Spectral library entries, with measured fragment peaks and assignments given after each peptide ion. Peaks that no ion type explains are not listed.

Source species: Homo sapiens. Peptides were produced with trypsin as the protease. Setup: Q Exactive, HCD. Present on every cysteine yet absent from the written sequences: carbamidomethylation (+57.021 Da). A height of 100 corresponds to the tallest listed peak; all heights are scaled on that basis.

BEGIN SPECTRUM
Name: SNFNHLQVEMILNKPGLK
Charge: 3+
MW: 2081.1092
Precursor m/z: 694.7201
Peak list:
147.115; 24% "y1+"
185.059; 13% "b2-NH3+"
201.125; 16% "internal VE-CO"
202.082; 29% "b2+"
229.119; 24% "internal VE"
243.146; 11% "internal NK"
260.200; 18% "y2+"
396.264; 11% "y4-H2O+"
414.276; 93% "y4+"
470.746; 12% "b8++"
535.261; 20% "b9++"
542.373; 20% "y5+"
656.417; 61% "y6+"
685.350; 15% "a6+"
713.345; 25% "b6+"
769.504; 100% "y7+"
824.374; 17% "b7-NH3+"
841.403; 59% "b7+"
882.588; 44% "y8+"
941.042; 11% "y16++"
1013.628; 38% "y9+"
1052.487; 14% "b9-NH3+"
1069.523; 71% "b9+"
1200.561; 47% "b10+"
END SPECTRUM
Probability correct: 99%

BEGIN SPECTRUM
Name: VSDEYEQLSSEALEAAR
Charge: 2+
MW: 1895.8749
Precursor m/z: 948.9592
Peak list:
136.077; 8% "immonium Y"
175.120; 12% "y1+"
201.126; 8% "internal LS"
245.080; 12% "internal DE"
246.159; 7% "y2+"
284.125; 5% "b3-H2O+"
293.116; 10% "internal EY"
302.138; 7% "b3+"
317.195; 18% "y3+"
332.111; 14% "internal SDE"
446.238; 12% "y4+"
559.325; 10% "y5+"
594.250; 8% "b5+"
630.364; 13% "y6+"
723.293; 8% "b6+"
759.410; 11% "y7+"
846.435; 31% "y8+"
851.351; 6% "b7+"
933.476; 100% "y9+"
939.944; 9% "precursor-H2O++"
940.444; 11% "precursor-NH3++"
964.424; 7% "b8+"
1046.557; 55% "y10+"
1156.587; 7% "y11-H2O+"
1157.581; 12% "y11-NH3+"
1174.629; 44% "y11+"
1286.615; 8% "y12-NH3+"
1303.663; 40% "y12+"
1595.767; 5% "y14+"
END SPECTRUM
Probability correct: 99%

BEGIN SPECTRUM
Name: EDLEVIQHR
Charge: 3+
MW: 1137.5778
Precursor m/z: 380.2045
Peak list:
84.045; 17% "immonium E-H2O"
86.097; 100% "immonium L/I"
88.040; 5% "immonium D"
101.071; 4% "immonium Q"
102.056; 16% "a1+"
110.072; 7% "immonium H"
175.121; 12% "y1+"
201.126; 20% "internal DL-CO"
212.110; 3% "y3-NH3++"
215.142; 7% "internal LE-CO"
227.068; 4% "b2-H2O+"
229.121; 6% "internal DL"
243.136; 8% "internal LE"
277.167; 8% "y4++"
312.182; 13% "y2+"
326.699; 9% "y5++"
340.154; 3% "b3-H2O+"
358.165; 3% "b3+"
382.218; 16% "y6-H2O++"
391.224; 6% "y6++"
423.214; 5% "y3-NH3+"
440.242; 24% "y3+"
553.327; 15% "y4+"
652.396; 8% "y5+"
END SPECTRUM
Probability correct: 99%

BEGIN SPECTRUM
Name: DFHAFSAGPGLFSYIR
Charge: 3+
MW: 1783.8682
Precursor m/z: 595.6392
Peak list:
127.088; 18% "internal GP-CO"
136.077; 15% "immonium Y"
155.083; 30% "internal GP"
171.116; 7% "internal GL"
175.121; 20% "y1+"
212.106; 9% "internal GPG"
235.109; 9% "a2+"
261.161; 8% "internal LF"
268.168; 8% "internal PGL"
400.161; 21% "b3+"
451.267; 15% "y3+"
471.201; 20% "b4+"
476.771; 24% "y8++"
538.304; 58% "y4+"
618.277; 11% "b5+"
685.376; 100% "y5+"
758.330; 13% "b7-H2O+"
776.346; 11% "b7+"
798.474; 23% "y6+"
815.346; 7% "b8-H2O+"
833.373; 41% "b8+"
855.487; 42% "y7+"
952.525; 14% "y8+"
987.445; 32% "b10+"
END SPECTRUM
Probability correct: 99%